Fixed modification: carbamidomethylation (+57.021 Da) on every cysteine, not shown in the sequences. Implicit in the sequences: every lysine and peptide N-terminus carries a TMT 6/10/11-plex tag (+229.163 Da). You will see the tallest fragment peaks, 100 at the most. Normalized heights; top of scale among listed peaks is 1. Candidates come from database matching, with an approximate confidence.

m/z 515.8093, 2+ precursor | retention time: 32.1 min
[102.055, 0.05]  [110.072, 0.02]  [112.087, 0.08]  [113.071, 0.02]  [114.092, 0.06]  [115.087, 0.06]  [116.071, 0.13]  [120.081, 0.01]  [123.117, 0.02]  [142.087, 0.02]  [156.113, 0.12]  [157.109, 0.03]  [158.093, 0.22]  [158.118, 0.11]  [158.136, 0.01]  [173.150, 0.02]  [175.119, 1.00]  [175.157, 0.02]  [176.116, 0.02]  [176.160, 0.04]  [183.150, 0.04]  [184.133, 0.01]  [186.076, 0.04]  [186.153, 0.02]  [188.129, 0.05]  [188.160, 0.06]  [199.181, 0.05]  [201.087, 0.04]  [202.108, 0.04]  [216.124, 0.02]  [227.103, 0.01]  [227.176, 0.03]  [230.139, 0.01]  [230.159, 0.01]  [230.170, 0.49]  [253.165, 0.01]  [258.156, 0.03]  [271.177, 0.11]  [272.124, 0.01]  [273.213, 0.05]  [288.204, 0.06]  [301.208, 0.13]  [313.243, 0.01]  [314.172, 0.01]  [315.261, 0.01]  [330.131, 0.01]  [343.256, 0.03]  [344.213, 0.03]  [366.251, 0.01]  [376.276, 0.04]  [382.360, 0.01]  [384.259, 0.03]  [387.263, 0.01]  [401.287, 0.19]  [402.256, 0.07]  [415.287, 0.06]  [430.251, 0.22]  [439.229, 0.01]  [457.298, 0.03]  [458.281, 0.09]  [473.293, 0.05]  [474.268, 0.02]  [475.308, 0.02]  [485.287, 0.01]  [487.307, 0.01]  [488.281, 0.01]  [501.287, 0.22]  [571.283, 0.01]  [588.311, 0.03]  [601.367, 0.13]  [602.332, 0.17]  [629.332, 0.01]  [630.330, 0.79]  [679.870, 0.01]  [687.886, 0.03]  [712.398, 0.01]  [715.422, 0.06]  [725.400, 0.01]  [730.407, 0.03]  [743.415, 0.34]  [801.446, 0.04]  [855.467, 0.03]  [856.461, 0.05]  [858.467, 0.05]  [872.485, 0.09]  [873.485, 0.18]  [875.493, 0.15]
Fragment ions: 175.119 y1 +R, 288.204 y2 +L, 401.287 y3 +L, 601.367 y5 +AE, 730.407 y6 +E, 301.208 b1 +A, 430.251 b2 +E, 501.287 b3 +A, 630.330 b4 +E, 743.415 b5 +L, 157.109 y1-H2O, 158.093 y1-NH3, 271.177 y2-NH3, 384.259 y3-NH3, 712.398 y6-H2O, 725.400 b5-H2O, 273.213 a1, 402.256 a2, 473.293 a3, 602.332 a4, 715.422 a5, 199.181 internal LL-CO, 201.087 internal EA, 227.176 internal LL, 314.172 internal AEL, 330.131 internal EAE, 102.055 imm(E), 112.087 imm(R-NH3), 230.170 whole tag
Candidate: AEAELLR
Chance of being right: 0.95
Calculated monoisotopic mass: 1029.6021 Da
Matched intensity: 69%
Backbone bonds with an ion: 6 of 6
Source protein: Homer protein homolog 3 (Homer3, Q99JP6)

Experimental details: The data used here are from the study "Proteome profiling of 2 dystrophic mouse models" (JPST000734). Material from Mus musculus was analysed. Sample details: strain: C57BL/6 background; material: tibialis anterior muscle; health: mixed: healthy and Duchenne muscular dystrophy models; time: 80 weeks of age; multiplexed genotypes: wild type, mdx, mdx52 (3 mice each); fraction: IEF fraction 46. Proteolysis: trypsin. Instrument: Q Exactive; fragmentation: HCD.